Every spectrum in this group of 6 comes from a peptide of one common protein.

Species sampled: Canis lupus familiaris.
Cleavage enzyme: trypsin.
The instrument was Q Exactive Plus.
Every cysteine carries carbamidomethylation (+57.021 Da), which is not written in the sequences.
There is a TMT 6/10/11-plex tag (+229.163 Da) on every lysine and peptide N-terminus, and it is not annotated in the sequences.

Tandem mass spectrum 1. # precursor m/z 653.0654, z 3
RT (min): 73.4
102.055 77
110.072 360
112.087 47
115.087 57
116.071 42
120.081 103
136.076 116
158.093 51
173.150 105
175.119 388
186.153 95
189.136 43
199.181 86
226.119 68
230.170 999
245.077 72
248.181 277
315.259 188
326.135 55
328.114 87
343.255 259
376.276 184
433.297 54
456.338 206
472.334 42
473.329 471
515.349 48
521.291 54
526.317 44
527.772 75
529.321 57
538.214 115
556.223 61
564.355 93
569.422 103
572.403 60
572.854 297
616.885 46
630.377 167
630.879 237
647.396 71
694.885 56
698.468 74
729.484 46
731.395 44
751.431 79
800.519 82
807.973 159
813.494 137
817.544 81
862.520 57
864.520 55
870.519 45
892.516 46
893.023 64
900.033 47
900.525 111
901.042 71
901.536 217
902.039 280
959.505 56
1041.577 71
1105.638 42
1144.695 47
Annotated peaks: 175.119: y1, 817.544: y5, 1144.695: y9, 572.854: y9²⁺, 694.885: y11²⁺, 751.431: y12²⁺, 807.973: y13²⁺, 343.255: b1, 456.338: b2, 569.422: b3, 698.468: b4, 813.494: b5, 870.519: b6, 1041.577: b8, 158.093: y1-NH3, 515.349: y2-NH3, 729.484: y4-NH3, 800.519: y5-NH3, 315.259: a1, 647.396: parent-NH3³⁺, 102.055: immonium E, 112.087: immonium R-NH3, 230.170: intact tag
Peptide: ILIEDGNGVATLKR [99%]

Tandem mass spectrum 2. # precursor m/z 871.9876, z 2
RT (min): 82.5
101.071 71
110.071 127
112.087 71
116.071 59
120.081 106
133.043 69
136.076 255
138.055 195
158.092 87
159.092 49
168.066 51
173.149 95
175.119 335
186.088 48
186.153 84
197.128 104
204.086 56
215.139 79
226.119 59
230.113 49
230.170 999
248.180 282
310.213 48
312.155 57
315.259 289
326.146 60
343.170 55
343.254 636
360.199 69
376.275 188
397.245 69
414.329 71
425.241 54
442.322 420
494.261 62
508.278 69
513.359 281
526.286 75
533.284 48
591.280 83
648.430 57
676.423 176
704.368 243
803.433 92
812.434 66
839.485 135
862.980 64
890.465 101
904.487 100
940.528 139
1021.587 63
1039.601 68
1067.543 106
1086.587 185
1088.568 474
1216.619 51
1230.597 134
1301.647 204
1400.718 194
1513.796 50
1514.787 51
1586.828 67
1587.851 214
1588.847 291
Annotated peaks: 175.119: y1, 360.199: y3, 591.280: y6, 704.368: y7, 803.433: y8, 904.487: y9, 1067.543: y10, 1301.647: y12, 1400.718: y13, 343.254: b1, 442.322: b2, 513.359: b3, 676.423: b4, 839.485: b5, 940.528: b6, 1039.601: b7, 158.092: y1-NH3, 343.170: y3-NH3, 1021.587: b7-H2O, 315.259: a1, 414.329: a2, 648.430: a4, 862.980: parent-H2O²⁺, 186.088: internal-GQ, 101.071: immonium Q, 112.087: immonium R-NH3, 136.076: immonium Y, 230.170: intact tag
Peptide: LVAYYTVIGSSGQR [99%]

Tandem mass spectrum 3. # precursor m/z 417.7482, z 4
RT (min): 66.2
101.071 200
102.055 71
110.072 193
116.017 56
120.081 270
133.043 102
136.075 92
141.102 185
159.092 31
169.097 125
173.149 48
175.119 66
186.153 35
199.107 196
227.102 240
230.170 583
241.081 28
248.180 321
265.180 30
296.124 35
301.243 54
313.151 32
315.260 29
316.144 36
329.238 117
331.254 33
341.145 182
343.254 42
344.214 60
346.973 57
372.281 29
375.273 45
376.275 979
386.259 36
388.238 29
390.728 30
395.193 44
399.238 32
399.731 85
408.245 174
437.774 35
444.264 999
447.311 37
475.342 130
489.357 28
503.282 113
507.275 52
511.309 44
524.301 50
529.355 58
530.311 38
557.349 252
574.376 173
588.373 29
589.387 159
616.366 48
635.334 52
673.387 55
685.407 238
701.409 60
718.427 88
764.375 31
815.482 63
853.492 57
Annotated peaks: 376.275: y1, 475.342: y2, 589.387: y3, 718.427: y4, 815.482: y5, 408.245: y5²⁺, 329.238: b1, 444.264: b2, 557.349: b3, 685.407: b4, 853.492: b6, 399.238: y5-H2O²⁺, 399.731: y5-NH3²⁺, 301.243: a1, 529.355: a3, 141.102: internal-PA-CO, 169.097: internal-PA, 199.107: internal-PE-CO, 227.102: internal-PE, 341.145: internal-PEN, 395.193: internal-PAPE, 101.071: immonium Q, 102.055: immonium E, 230.170: intact tag
Peptide: VDIQPAPENVK [99%]

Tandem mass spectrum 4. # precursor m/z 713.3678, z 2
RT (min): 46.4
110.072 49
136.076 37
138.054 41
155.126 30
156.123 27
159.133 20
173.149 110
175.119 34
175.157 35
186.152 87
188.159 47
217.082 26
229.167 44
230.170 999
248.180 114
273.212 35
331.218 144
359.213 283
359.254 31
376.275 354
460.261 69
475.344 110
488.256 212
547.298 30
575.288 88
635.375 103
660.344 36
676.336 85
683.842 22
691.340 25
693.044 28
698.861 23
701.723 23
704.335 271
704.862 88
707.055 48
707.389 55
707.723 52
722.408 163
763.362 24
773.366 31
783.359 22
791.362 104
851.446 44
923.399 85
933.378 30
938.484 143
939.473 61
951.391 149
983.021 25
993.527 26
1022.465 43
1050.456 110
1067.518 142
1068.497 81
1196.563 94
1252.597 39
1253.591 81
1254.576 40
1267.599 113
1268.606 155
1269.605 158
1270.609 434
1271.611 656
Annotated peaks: 376.275: y1, 475.344: y2, 635.375: y3, 722.408: y4, 851.446: y5, 938.484: y6, 1067.518: y7, 359.213: b1, 488.256: b2, 575.288: b3, 704.335: b4, 791.362: b5, 951.391: b6, 1050.456: b7, 933.378: b6-H2O, 331.218: a1, 460.261: a2, 547.298: a3, 676.336: a4, 763.362: a5, 923.399: a6, 1022.465: a7, 704.862: parent-NH3²⁺, 230.170: intact tag
Peptide: EESESCVK [99%]

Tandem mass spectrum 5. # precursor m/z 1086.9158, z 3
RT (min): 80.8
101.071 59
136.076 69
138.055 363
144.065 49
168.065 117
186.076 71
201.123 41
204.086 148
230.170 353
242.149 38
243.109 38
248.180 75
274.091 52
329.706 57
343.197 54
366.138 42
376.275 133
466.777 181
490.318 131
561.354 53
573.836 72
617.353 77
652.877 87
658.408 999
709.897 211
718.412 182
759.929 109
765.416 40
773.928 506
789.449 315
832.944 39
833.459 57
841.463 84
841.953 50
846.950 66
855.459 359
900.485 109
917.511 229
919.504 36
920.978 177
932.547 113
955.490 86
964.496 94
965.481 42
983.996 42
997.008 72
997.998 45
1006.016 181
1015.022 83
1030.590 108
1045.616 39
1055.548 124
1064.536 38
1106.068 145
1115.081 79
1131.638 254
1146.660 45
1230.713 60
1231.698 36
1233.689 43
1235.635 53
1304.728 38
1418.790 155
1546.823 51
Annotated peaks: 376.275: y1, 490.318: y2, 561.354: y3, 658.408: y4, 329.706: y4²⁺, 789.449: y5, 917.511: y6, 1030.590: y7, 1131.638: y8, 1230.713: y9, 932.547: b4, 466.777: b4²⁺, 1045.616: b5, 1146.660: b6, 573.836: b6²⁺, 1233.689: b7, 617.353: b7²⁺, 1304.728: b8, 652.877: b8²⁺, 1418.790: b9, 709.897: b9²⁺, 1546.823: b10, 773.928: b10²⁺, 855.459: b11²⁺, 920.978: b12²⁺, 964.496: b13²⁺, 1015.022: b14²⁺, 1064.536: b15²⁺, 1115.081: b16²⁺, 1235.635: b18²⁺, 900.485: y6-NH3, 765.416: b10-NH3²⁺, 846.950: b11-NH3²⁺, 955.490: b13-H2O²⁺, 1006.016: b14-H2O²⁺, 1055.548: b15-H2O²⁺, 1106.068: b16-H2O²⁺, 201.123: internal-TV, 242.149: internal-IQ, 243.109: internal-NQ, 343.197: internal-TIQ, 101.071: immonium Q, 136.076: immonium Y, 230.170: intact tag
Peptide: EKTDLTSANQYMSTVTIQMPANK [99%]

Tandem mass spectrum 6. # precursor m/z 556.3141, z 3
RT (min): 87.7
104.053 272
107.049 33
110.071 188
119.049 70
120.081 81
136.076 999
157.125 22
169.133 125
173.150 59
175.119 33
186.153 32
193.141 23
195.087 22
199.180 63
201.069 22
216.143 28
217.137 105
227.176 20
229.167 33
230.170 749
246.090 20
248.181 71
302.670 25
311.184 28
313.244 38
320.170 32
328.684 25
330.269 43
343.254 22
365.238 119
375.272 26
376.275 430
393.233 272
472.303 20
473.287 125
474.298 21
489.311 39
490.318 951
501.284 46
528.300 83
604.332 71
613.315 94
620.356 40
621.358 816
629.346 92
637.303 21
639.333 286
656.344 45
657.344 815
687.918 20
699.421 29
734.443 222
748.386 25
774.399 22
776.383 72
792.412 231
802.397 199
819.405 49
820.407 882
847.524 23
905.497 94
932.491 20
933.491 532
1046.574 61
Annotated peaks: 376.275: y1, 490.318: y2, 621.358: y3, 311.184: y3²⁺, 734.443: y4, 847.524: y5, 393.233: b1, 657.344: b3, 820.407: b4, 933.491: b5, 1046.574: b6, 473.287: y2-NH3, 604.332: y3-NH3, 302.670: y3-NH3²⁺, 639.333: b3-H2O, 802.397: b4-H2O, 365.238: a1, 528.300: a2, 629.346: a3, 792.412: a4, 905.497: a5, 199.180: internal-LI-CO, 227.176: internal-LI, 246.090: internal-MN, 104.053: immonium M, 136.076: immonium Y, 230.170: intact tag
Peptide: YYTYLIMNK [99%]

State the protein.
Complement C3 (C3, A0A8C0NYP3).